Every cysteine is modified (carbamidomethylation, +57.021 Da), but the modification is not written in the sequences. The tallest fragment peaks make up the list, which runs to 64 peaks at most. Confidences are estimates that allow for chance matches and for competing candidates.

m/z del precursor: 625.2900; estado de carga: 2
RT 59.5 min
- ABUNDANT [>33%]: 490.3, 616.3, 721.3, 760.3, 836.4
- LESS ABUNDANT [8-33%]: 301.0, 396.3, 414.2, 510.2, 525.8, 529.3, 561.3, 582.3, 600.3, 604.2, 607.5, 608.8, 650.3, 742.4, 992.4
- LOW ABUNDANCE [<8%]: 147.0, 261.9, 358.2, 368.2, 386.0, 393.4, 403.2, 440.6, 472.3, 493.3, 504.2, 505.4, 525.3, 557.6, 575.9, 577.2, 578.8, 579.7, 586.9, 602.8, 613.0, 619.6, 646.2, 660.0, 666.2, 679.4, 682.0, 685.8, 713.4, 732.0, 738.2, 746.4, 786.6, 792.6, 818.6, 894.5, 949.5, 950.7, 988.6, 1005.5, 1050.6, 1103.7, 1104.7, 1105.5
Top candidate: GAATLDACPMDK [0.99]
Modifications: only the fixed ones
Calculated mass: 1248.5479 Da
Error: +14.1 ppm
Share of listed intensity explained: 67%
Bond coverage: 8 of 11
Residues the ladder does not order: G1-A2, P9-D11
Fragment matches: {"y(1)+": 147.0, "b(4)+": 301.0, "b(5)-H2O+": 396.3, "b(5)+": 414.2, "y(4)-H2O+": 472.3, "y(4)+": 490.3, "y(9)++": 525.8, "b(6)+": 529.3, "y(10)++": 561.3, "b(7)-H2O+": 582.3, "b(7)+": 600.3, "precursor-H2O++": 616.3, "y(5)+": 650.3, "y(6)+": 721.3, "b(8)-H2O+": 742.4, "b(8)+": 760.3, "y(7)+": 836.4, "y(8)+": 949.5, "y(9)+": 1050.6}

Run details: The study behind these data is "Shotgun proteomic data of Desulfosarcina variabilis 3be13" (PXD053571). Sample species: Desulfosarcina variabilis str. Montpellier. Desulfosarcina variabilis 3be13, a sulfate-reducing bacterium, was grown on different organic substrates and analysed by shotgun proteomics. The design compares protein abundance across substrate adaptation conditions with biological replicates. Sample details: strain: 3be13; material: cell pellet. The enzyme used for digestion was trypsin. The mass spectrometer used for acquisition was Bruker Daltonics amaZon series. Fragments were measured at unit resolution, so match them within 0.5 m/z.